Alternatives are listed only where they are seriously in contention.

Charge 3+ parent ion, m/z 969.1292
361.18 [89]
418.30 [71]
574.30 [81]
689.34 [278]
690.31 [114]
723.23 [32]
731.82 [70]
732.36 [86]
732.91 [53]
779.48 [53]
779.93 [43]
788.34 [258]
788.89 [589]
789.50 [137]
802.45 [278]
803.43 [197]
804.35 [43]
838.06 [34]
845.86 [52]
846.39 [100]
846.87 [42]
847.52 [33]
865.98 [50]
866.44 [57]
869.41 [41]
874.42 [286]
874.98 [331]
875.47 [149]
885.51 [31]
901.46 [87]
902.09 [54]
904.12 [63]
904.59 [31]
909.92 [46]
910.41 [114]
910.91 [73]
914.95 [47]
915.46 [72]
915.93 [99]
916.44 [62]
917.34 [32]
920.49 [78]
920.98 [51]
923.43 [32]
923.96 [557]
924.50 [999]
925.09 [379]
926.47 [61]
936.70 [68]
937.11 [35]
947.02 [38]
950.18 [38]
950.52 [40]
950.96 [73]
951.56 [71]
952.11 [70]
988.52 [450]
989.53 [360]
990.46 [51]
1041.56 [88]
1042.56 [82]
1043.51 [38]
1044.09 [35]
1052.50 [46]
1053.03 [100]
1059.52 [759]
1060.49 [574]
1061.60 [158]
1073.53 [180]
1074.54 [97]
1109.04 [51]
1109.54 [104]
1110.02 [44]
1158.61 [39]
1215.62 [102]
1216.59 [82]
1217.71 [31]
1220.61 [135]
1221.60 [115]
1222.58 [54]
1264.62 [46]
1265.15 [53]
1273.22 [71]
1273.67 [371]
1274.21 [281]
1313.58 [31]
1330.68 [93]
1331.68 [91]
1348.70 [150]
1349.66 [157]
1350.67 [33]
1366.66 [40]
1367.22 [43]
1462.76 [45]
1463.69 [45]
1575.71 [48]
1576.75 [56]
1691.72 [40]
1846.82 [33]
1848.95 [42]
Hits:
* (+304.21)-IYDDDFFQNLDGVAN(+0.98)ALDNVDAR	90%
Matched intensity: 46% | Backbone bonds with an ion: 15 of 22 | Organism: Homo sapiens | Residues whose order the peaks leave open: Y2-D5, N15-A16, N19-V20, D21-R23
Assignments:
mz,ion
361.18,y3+
418.30,b1+
574.30,y5+
689.34,y6+
690.31,y6+ iso1
779.48,y15++
802.45,y7+
846.39,b11++
874.42,b12++
914.95,b13-H2O++
923.96,b13++
926.47,b5+
950.52,b14-H2O++
988.52,y9+
989.53,y9+ iso1
1041.56,y10-H2O+
1052.50,b16++
1059.52,y10+
1060.49,y10+ iso1
1073.53,b6+
1074.54,b6+ iso1
1109.04,b17++
1158.61,y11+
1215.62,y12+
1216.59,y12+ iso1
1220.61,b7+
1221.60,b7+ iso1
1273.22,b20++
1313.58,y13-NH3+
1348.70,b8+
1349.66,b8+ iso1
1462.76,b9+
1463.69,b9+ iso1
1575.71,b10+
1576.75,b10+ iso1
1846.82,b13+

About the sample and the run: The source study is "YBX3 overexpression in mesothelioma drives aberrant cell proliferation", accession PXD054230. Sampled organism(s): Homo sapiens. Conditions of this sample: material: cultured cells; mixed conditions: mesothelioma patient-derived cell lines 7T, 8T, 13T and healthy primary control cells. Proteins were cut into peptides with trypsin. Note that the data were acquired on Orbitrap Fusion Lumos with CID fragmentation. Fragments were measured at unit resolution, so match them within 0.5 m/z.